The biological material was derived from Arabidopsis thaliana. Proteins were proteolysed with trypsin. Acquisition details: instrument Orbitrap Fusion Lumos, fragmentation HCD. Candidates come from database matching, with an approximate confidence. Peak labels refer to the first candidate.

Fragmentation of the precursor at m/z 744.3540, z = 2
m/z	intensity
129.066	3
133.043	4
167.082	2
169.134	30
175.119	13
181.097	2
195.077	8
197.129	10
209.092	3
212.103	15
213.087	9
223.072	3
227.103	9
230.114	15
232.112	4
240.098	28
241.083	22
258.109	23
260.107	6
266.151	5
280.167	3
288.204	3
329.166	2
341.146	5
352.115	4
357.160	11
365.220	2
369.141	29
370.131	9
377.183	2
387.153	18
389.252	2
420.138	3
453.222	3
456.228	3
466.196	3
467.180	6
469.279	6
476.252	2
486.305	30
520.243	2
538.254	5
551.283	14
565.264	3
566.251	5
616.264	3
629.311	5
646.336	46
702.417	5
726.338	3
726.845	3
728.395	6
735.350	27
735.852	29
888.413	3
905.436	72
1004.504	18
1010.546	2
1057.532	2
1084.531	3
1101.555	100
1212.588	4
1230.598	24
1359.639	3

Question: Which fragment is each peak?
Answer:
175.119 → y1 +R
288.204 → y2 +L
389.252 → y3 +T
486.305 → y4 +P
646.336 → y5 +C[Carbamidomethyl]
905.436 → y7 +C[Carbamidomethyl]V
453.222 → y7^2+
1004.504 → y8 +V
1101.555 → y9 +P
551.283 → y9^2+
1230.598 → y10 +E
1359.639 → y11 +E
258.109 → b2 +QE
387.153 → b3 +E
469.279 → y4-NH3
629.311 → y5-NH3
888.413 → y7-NH3
1084.531 → y9-NH3
1212.588 → y10-H2O
240.098 → b2-H2O
241.083 → b2-NH3
369.141 → b3-H2O
466.196 → b4-H2O
467.180 → b4-NH3
565.264 → b5-H2O
566.251 → b5-NH3
230.114 → a2
735.350 → parent-H2O^2+
169.134 → internal PV-CO
197.129 → internal PV
209.092 → internal EP-H2O
227.103 → internal EP
232.112 → internal VC[Carbamidomethyl]-CO
260.107 → internal VC[Carbamidomethyl]
357.160 → internal PVC[Carbamidomethyl]
420.138 → internal C[Carbamidomethyl]VC[Carbamidomethyl]
456.228 → internal PVC[Carbamidomethyl]V
616.264 → internal PVC[Carbamidomethyl]VC[Carbamidomethyl]
133.043 → immonium C(cam)
735.852 → parent-H2O^2+ iso1

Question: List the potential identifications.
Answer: QEEPVC[Carbamidomethyl]VC[Carbamidomethyl]PTLR
Chance of being right: 0.99

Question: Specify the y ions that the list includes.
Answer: y1, y2, y3, y4, y5, y7, y8, y9, y10 and y11.

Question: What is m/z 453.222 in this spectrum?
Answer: The signal at m/z 453.222 corresponds to y7^2+, namely the last 7 residues (CVCPTLR), charge 2+.

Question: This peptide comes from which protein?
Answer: 2S seed storage protein 2 (AT2S2, P15458), residues 108 to 119; the same sequence is also encoded elsewhere (other genes: 4).